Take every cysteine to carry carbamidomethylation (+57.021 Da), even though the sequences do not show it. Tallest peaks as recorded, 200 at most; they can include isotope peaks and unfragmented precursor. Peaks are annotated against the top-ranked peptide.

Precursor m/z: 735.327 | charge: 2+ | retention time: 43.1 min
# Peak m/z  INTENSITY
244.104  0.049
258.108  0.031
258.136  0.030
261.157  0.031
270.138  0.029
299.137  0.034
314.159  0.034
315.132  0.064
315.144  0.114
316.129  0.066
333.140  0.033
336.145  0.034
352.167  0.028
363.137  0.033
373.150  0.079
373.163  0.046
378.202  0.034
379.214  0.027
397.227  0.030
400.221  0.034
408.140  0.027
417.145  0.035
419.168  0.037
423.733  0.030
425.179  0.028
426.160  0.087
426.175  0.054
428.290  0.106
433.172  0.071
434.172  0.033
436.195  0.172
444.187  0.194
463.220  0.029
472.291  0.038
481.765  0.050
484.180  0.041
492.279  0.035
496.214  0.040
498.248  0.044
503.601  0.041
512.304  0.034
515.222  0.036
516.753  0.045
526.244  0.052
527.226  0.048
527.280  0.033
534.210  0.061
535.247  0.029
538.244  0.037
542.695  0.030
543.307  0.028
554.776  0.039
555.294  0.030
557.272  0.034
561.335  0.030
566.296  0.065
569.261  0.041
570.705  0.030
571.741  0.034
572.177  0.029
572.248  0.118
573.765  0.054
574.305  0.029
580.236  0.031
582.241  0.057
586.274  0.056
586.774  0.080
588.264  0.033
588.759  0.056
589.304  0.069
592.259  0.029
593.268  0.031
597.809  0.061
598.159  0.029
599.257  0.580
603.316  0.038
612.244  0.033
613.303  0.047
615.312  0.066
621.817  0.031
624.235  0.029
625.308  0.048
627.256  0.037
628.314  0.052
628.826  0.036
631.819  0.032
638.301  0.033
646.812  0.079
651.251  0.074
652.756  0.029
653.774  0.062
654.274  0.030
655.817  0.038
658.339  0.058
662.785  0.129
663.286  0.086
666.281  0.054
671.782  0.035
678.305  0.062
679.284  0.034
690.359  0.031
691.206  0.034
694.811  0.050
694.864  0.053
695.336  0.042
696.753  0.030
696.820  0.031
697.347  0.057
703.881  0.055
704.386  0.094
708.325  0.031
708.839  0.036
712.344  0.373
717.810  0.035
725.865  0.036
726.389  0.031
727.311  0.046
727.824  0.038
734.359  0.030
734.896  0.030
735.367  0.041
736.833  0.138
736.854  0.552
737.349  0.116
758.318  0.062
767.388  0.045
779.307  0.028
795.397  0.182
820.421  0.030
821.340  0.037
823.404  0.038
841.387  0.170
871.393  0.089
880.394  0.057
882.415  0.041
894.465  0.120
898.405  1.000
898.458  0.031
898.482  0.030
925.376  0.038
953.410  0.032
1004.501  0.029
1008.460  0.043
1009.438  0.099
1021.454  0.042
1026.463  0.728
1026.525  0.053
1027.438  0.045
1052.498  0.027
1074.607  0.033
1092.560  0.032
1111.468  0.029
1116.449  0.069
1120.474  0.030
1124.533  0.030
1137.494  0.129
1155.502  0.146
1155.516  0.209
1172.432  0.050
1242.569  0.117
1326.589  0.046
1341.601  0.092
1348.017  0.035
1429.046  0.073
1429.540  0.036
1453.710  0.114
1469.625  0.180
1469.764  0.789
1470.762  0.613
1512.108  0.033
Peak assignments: 436.20 is y3 | 599.26 is y4 | 712.34 is y5 | 841.39 is y6 | 898.41 is y7 | 1026.46 is y8 | 1155.52 is y9 | 1341.60 is y10 | 315.14 is b3 | 444.19 is b4 | 572.25 is b5 | 758.32 is b7 | 871.39 is b8 | 419.17 is y3-NH3 | 582.24 is y4-NH3 | 880.39 is y7-H2O | 1008.46 is y8-H2O | 1009.44 is y8-NH3 | 1137.49 is y9-H2O | 662.79 is y10-NH3++ | 426.18 is b4-H2O | 612.24 is b6-NH3 | 258.11 is internal EQ | 315.13 is internal EQG | 316.13 is internal WE | 373.15 is internal GWE | 378.20 is internal LYT | 463.22 is internal GELY | 663.29 is y10-NH3++ 13C
Proposed sequence: AGWEQGELYTCR
Confidence: 0.99
PTMs: only the fixed ones | Calculated mass: 1468.6405 Da | Share of listed intensity explained: 37% | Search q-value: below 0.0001 | Neutral mass: 1468.639 Da

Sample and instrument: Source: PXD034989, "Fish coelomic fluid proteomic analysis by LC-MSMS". The digesting enzyme was trypsin. The instrument was timsTOF Pro.